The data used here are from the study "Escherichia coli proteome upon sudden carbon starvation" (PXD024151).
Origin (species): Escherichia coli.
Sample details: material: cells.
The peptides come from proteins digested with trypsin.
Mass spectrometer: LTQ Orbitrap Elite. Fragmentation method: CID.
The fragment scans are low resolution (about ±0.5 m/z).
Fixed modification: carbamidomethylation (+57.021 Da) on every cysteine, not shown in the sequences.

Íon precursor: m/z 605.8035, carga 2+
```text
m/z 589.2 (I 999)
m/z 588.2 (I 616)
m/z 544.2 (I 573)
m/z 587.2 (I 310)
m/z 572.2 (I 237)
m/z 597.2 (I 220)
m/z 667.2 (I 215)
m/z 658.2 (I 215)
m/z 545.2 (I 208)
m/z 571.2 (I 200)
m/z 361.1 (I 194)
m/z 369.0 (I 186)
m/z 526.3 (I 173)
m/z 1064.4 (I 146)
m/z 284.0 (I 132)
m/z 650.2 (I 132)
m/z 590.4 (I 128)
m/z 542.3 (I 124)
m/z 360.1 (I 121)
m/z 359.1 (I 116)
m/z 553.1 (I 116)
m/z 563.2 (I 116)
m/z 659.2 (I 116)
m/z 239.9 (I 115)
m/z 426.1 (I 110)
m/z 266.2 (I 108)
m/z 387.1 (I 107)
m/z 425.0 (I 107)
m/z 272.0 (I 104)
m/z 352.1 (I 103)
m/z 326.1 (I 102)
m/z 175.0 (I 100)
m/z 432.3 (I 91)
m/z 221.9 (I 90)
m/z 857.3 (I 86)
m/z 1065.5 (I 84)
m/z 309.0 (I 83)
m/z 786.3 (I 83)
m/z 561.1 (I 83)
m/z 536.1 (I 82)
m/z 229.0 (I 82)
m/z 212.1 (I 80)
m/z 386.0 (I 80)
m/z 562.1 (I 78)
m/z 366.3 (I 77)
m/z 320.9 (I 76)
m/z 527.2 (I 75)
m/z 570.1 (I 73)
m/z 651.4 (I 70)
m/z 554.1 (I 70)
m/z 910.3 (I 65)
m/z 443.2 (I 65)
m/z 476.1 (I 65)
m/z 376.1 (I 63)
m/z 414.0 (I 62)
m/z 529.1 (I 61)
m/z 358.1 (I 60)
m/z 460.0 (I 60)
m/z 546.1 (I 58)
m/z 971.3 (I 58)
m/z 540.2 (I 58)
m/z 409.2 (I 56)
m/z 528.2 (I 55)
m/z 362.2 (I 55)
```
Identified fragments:
284.0 → y2 +HK
544.2 → y4 +PY
658.2 → y5 +N
786.3 → y6 +Q
857.3 → y7 +A
971.3 → y8 +N
239.9 → b2 +[-17.0265]-QK
425.0 → b4 +NA
553.1 → b5 +Q
667.2 → b6 +N
1064.4 → b9 +PYH
526.3 → y4-H2O
221.9 → b2-H2O
536.1 → b5-NH3
650.2 → b6-NH3
910.3 → b8-NH3
212.1 → a2
326.1 → a3
545.2 → y4 M+1
651.4 → b6-NH3 M+1
659.2 → y5 M+1
1065.5 → b9 M+1
Peptide: [-17.0265]-QKNAQNPYHK (prob. 99%)
Explained intensity: 35%
Backbone bonds with an ion: 7 of 9
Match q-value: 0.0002
Protein's organism: Escherichia coli